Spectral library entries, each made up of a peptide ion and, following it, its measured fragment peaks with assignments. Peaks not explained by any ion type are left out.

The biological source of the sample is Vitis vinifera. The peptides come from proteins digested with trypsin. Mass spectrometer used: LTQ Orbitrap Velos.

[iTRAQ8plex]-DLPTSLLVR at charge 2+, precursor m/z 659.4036
158.093 (I=4) "y1-NH3"
175.120 (I=35) "y1"
199.109 (I=3) "int PT"
257.163 (I=7) "y2-NH3"
268.131 (I=7) "int PTS-H2O"
274.189 (I=5) "y2"
286.145 (I=5) "int PTS"
370.244 (I=4) "y3-NH3"
387.265 (I=6) "y3"
399.227 (I=9) "int LPTS"
420.246 (I=91) "b1"
500.354 (I=3) "y4"
505.340 (I=9) "a2"
512.311 (I=9) "int PTSLL"
587.393 (I=7) "y5"
688.444 (I=7) "y6"
731.429 (I=3) "b4"
768.471 (I=7) "y7-NH3"
785.504 (I=72) "y7"
800.445 (I=10) "b5-H2O"
818.460 (I=14) "b5"
880.570 (I=3) "y8-H2O"
898.601 (I=100) "y8"
903.554 (I=3) "a6"
913.531 (I=3) "b6-H2O"
931.549 (I=11) "b6"
1044.641 (I=6) "b7"
P(correct): 99%

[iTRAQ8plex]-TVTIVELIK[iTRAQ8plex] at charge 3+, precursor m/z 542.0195
102.055 (I=8) "imm(E)"
185.163 (I=2) "int IV-CO"
213.160 (I=2) "int IV"
215.139 (I=6) "int TI"
229.119 (I=14) "int VE"
243.135 (I=3) "int EL"
342.209 (I=6) "int IVE"
406.261 (I=11) "b1"
487.316 (I=3) "b2-H2O"
505.325 (I=19) "b2"
564.412 (I=100) "y2"
578.376 (I=2) "a3"
606.374 (I=64) "b3"
677.494 (I=39) "y3"
691.462 (I=6) "a4"
719.460 (I=86) "b4"
788.519 (I=7) "y4-H2O"
806.533 (I=36) "y4"
818.531 (I=38) "b5"
905.593 (I=11) "y5"
919.574 (I=4) "a6"
947.579 (I=89) "b6"
1060.690 (I=26) "b7"
P(correct): 99%

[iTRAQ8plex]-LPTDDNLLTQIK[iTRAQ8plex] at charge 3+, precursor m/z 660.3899
101.071 (I=4) "imm(Q)"
197.127 (I=5) "int LT-H2O"
215.140 (I=4) "int LT"
305.215 (I=11) "cleaved tag"
343.205 (I=3) "int LTQ"
390.305 (I=4) "a1"
418.299 (I=100) "b1"
429.167 (I=7) "int PTDD"
451.326 (I=96) "y1"
543.206 (I=19) "int PTDDN"
564.405 (I=64) "y2"
654.725 (I=4) "precursor-NH3^3"
656.287 (I=9) "int PTDDNL"
674.451 (I=4) "y3-H2O"
675.440 (I=13) "y3-NH3"
692.472 (I=28) "y3"
731.430 (I=7) "b4"
793.515 (I=71) "y4"
846.449 (I=22) "b5"
888.599 (I=7) "y5-H2O"
906.602 (I=22) "y5"
960.495 (I=99) "b6"
1045.585 (I=9) "a7"
1073.585 (I=63) "b7"
1186.659 (I=17) "b8"
1269.701 (I=5) "b9-H2O"
1287.726 (I=4) "b9"
P(correct): 99%